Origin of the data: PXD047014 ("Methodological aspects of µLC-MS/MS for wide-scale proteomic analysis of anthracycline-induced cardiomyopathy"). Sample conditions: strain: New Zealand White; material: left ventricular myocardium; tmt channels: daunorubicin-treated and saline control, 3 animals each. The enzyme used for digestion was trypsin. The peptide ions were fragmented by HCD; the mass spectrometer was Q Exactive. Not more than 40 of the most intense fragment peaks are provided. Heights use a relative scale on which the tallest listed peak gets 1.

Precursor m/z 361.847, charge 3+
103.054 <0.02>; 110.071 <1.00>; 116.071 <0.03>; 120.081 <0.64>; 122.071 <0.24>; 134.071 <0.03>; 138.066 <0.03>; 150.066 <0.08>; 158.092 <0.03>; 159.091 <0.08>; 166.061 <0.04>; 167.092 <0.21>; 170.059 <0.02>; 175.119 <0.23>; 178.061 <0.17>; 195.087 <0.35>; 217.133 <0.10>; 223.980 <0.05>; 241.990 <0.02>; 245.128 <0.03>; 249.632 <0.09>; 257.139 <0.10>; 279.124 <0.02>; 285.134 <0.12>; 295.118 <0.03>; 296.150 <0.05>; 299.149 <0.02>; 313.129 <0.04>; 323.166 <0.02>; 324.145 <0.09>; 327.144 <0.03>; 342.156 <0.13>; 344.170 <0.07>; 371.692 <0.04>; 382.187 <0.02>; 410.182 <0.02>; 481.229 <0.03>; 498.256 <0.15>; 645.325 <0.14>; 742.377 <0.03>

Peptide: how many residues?
8 amino acid residues.

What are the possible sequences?
#1 GHFPFHWR | 98%

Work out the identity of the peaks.
- imm H, 110.071
- imm F, 120.081
- y(1)-NH3, 158.092
- imm W, 159.091
- a(2), 167.092
- y(1), 175.119
- b(2), 195.087
- internal FP-CO, 217.133
- internal FP, 245.128
- y(3)^2, 249.632
- internal HF-CO, 257.139
- internal HF, 285.134
- y(4)^2, 323.166
- b(3)-H2O, 324.145
- b(3), 342.156
- y(2)-NH3, 344.170
- y(5)^2, 371.692
- internal HFP, 382.187
- y(3)-NH3, 481.229
- y(3), 498.256
- y(4), 645.325
- y(5), 742.377